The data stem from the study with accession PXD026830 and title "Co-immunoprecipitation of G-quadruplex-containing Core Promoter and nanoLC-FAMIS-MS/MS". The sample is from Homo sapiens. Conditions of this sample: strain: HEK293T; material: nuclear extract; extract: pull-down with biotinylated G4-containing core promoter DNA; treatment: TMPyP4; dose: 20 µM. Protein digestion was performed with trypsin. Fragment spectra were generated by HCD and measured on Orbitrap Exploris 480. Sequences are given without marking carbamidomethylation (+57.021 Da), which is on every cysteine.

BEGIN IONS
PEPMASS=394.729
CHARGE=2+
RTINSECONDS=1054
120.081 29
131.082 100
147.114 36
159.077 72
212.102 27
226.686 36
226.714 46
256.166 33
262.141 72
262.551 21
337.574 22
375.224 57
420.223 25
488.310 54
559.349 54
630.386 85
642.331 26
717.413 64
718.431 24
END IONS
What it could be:
- ASAALLDK: almost certain
Modified residues: none; Molecular formula: C34H61N9O12; Monoisotopic mass: 787.4440 Da; Matched intensity: 74%; Backbone bonds with an ion: 7 of 7; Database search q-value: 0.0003; Source protein: U3 small nucleolar ribonucleoprotein protein IMP3 (IMP3, Q9NV31)
Marked peaks: 131.082 a2 | 147.114 y1 | 159.077 b2 | 212.102 b3-H2O | 256.166 internal-AAL | 262.141 y2 | 375.224 y3 | 488.310 y4 | 559.349 y5 | 630.386 y6 | 717.413 y7